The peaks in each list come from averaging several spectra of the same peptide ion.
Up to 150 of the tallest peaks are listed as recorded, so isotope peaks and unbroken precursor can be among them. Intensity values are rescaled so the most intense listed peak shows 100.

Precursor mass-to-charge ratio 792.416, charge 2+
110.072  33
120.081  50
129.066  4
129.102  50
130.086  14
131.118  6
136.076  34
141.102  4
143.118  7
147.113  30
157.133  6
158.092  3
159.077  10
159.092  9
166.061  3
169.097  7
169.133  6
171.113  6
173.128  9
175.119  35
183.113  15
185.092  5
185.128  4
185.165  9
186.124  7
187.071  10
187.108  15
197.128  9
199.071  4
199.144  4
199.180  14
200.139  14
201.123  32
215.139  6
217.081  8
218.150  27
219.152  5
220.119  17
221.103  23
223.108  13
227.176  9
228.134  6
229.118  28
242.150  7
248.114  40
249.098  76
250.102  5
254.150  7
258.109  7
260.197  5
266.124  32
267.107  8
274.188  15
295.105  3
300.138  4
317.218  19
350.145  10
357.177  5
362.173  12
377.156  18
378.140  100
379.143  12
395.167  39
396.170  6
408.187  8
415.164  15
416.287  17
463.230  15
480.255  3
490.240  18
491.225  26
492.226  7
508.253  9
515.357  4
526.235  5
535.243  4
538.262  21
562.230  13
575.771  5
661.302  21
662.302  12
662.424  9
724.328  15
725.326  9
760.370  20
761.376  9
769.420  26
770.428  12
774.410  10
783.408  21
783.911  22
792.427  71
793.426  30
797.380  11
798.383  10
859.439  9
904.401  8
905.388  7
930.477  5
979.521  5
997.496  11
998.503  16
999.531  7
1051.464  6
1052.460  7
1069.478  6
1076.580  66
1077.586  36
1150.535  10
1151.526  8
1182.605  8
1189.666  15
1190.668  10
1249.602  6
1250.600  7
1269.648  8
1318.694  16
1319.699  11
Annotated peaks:
  147.113 y1 +K
  218.150 y2 +A
  317.218 y3 +V
  416.287 y4 +V
  515.357 y5 +V
  662.424 y6 +F
  979.521 y9 +AMD
  1076.580 y10 +P
  1189.666 y11 +L
  1318.694 y12 +E
  266.124 b2 +QH
  395.167 b3 +E
  508.253 b4 +L
  1069.478 b9
  535.243 b9^2
  129.102 y1-H2O
  130.086 y1-NH3
  200.139 y2-H2O
  201.123 y2-NH3
  248.114 b2-H2O
  249.098 b2-NH3
  377.156 b3-H2O
  378.140 b3-NH3
  490.240 b4-H2O
  491.225 b4-NH3
  904.401 b8-H2O
  905.388 b8-NH3
  1051.464 b9-H2O
  1052.460 b9-NH3
  526.235 b9-H2O^2
  1150.535 b10-H2O
  575.771 b10-H2O^2
  1249.602 b11-H2O
  1250.600 b11-NH3
  480.255 a4
  783.408 parent-H2O^2
  783.911 parent-NH3^2
  792.427 parent^2
  141.102 internal PA-CO
  143.118 internal VA-CO
  169.097 internal PA
  171.113 internal VA
  199.144 internal VV
  267.107 internal HE
  300.138 internal PAM
  362.173 internal DFV
  415.164 internal PAMD
  562.230 internal PAMDF
  661.302 internal PAMDFV
  110.072 imm. H
  120.081 imm. F
  219.152 y2+i
  250.102 b2-NH3+i
  379.143 b3-NH3+i
  396.170 b3+i
  492.226 b4-NH3+i
  662.302 internal PAMDFV+i
  1077.586 y10+i
  1151.526 b10-H2O+i
  1190.668 y11+i
  1319.699 y12+i
Sequences that fit:
* QHELPAMDFVVVAK (confidence 0.99)
Protein: Ribonuclease P protein component (rnpA, P0A7Y8)
Residues: 77-90
Order not shown by the fragments: Q1-H2, A6-D8

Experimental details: Origin (species): Escherichia coli. Which fragmentation method? HCD.